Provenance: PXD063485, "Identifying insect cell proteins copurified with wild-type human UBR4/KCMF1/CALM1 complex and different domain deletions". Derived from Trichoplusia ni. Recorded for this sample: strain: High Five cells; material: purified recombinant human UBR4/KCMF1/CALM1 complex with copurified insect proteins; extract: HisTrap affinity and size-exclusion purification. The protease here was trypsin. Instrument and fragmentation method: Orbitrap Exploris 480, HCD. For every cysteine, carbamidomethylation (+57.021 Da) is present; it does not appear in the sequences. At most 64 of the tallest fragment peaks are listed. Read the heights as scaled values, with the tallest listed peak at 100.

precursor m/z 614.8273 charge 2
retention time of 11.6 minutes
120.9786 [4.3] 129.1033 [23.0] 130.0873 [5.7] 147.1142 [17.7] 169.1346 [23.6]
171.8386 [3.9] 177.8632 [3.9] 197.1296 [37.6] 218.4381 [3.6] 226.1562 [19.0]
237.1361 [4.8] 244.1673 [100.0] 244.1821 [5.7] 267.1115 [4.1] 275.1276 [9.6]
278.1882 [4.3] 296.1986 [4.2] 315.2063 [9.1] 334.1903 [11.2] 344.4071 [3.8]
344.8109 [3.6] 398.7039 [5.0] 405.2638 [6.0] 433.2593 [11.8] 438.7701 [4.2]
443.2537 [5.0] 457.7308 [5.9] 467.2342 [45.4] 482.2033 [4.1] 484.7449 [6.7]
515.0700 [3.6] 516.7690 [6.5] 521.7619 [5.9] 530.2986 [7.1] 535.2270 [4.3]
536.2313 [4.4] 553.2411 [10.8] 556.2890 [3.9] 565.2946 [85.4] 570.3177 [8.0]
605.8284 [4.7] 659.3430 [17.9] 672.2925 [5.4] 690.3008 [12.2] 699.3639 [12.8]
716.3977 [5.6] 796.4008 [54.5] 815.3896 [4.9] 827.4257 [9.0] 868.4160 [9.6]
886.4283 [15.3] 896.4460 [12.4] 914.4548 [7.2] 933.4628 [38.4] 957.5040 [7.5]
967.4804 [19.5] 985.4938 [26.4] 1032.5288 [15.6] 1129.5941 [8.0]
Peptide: VPVHHEQSAPK [very strong]
Molecular formula: C54H85N17O16 | Monoisotopic mass: 1227.6360 Da | Matched intensity: 85% | Bond coverage: 10 of 10 | Protein: BAG domain-containing protein Samui isoform X1 (LOC113494748, A0A7E5VL35) | Location: 328-338 | Organism: Trichoplusia ni
Fragment matches: 129.10 -> y1-H2O; 130.09 -> y1-NH3; 147.11 -> y1; 169.13 -> a2; 197.13 -> b2; 226.16 -> y2-H2O; 237.14 -> VH internal; 244.17 -> y2; 267.11 -> HE internal; 275.13 -> HH internal; 278.19 -> b3-H2O; 296.20 -> b3; 315.21 -> y3; 334.19 -> PVH internal; 398.70 -> y7(2+); 405.26 -> a4; 433.26 -> b4; 457.73 -> b8(2+); 467.23 -> y8(2+); 482.20 -> HEQS internal; 516.77 -> y9(2+); 530.30 -> y5; 556.29 -> y10-H2O(2+); 565.29 -> y10(2+); 570.32 -> b5; 605.83 -> precursor-H2O(2+); 659.34 -> y6; 699.36 -> b6; 796.40 -> y7; 827.43 -> b7; 896.45 -> b8-H2O; 914.45 -> b8; 933.46 -> y8; 957.50 -> a9; 967.48 -> b9-H2O; 985.49 -> b9; 1032.53 -> y9; 1129.59 -> y10